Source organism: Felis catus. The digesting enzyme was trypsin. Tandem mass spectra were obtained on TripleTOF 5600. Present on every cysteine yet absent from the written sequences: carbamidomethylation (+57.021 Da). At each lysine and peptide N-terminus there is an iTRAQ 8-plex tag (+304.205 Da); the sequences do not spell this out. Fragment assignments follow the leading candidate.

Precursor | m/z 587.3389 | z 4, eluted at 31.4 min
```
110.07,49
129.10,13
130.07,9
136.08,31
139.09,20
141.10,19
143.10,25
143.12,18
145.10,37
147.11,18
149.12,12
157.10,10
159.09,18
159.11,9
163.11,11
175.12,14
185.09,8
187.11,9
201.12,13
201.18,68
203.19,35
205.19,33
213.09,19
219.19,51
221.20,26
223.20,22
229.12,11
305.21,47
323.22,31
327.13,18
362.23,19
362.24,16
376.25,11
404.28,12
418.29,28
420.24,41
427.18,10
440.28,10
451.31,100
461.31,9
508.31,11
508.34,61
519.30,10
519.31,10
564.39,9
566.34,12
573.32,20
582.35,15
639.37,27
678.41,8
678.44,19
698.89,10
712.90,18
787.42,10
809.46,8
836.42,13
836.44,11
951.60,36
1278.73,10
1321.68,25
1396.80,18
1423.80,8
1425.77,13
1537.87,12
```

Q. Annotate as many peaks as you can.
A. 451.31 -> y1; 508.34 -> y2; 678.44 -> y4; 420.24 -> b1; 519.31 -> b2; 951.60 -> b3; 582.35 -> b5 2+; 639.37 -> b6 2+; 712.90 -> b7 2+; 1537.87 -> b8; 327.13 -> int. PDN; 305.21 -> tag ion

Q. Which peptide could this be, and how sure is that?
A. DVKPDNFLMGLGK (confidence 90%)

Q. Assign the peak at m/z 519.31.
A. Identity of m/z 519.31: b2 - the first 2 residues (DV), charge 1+.

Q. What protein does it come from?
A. non-specific serine/threonine protein kinase (CSNK1D, A0ABI7WHJ9), residues 128 to 140 (shared; other genes: 1).

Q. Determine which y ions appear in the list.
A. y1, y2 and y4.